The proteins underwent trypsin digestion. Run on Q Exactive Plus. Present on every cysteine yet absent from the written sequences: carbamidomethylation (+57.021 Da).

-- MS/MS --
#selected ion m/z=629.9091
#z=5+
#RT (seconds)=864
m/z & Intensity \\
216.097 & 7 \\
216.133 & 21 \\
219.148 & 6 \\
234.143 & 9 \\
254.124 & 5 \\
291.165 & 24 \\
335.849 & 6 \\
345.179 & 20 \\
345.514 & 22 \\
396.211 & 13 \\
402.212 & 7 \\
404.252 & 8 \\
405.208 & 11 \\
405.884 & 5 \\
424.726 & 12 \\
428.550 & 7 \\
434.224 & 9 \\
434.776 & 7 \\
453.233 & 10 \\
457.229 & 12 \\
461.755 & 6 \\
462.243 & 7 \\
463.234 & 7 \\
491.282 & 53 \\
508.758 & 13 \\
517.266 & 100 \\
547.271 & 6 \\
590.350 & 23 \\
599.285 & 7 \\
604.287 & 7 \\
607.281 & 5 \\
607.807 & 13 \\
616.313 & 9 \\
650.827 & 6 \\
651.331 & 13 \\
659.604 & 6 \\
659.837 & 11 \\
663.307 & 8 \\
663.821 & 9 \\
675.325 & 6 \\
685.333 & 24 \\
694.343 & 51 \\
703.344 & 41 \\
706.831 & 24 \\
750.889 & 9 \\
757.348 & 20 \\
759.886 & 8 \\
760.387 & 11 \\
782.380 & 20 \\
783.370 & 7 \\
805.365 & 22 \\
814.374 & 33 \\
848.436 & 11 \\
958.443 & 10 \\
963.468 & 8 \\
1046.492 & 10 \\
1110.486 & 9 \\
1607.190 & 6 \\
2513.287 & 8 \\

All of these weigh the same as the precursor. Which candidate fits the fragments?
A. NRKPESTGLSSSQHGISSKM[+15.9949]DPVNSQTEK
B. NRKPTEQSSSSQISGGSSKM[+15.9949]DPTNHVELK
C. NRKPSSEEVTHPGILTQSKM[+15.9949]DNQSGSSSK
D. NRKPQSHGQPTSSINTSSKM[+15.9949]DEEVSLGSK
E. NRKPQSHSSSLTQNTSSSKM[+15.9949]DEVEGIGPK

Selected: D, NRKPQSHGQPTSSINTSSKM[+15.9949]DEEVSLGSK. Matches (b and y ions) = 0 for A, 0 for B, 1 for C, 20 for D and 2 for E.

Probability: 0.99
Peaks accounted for: internal QS = 216.097, y2-H2O = 216.133, y2 = 234.143, b2-NH3 = 254.124, y3 = 291.165, b9^3 = 345.179, b9^3 isotope = 345.514, y4 = 404.252, b7^2 = 424.726, b8^2 = 453.233, y5 = 491.282, b9-NH3^2 = 508.758, b9^2 = 517.266, y6 = 590.350, b11-NH3^2 = 607.807, b11^2 = 616.313, b12-H2O^2 = 650.827, b12-NH3^2 = 651.331, b12^2 = 659.837, y12^2 = 663.307, b13-H2O^2 = 694.343, b13^2 = 703.344, y13^2 = 706.831, b14-H2O^2 = 750.889, y14^2 = 757.348, b14^2 = 759.886, b14^2 isotope = 760.387, y15-CH4SO^2 = 782.380, y15-H2O^2 = 805.365, y15^2 = 814.374, b7 = 848.436, y9 = 963.468, y10-CH4SO = 1046.492, y10 = 1110.486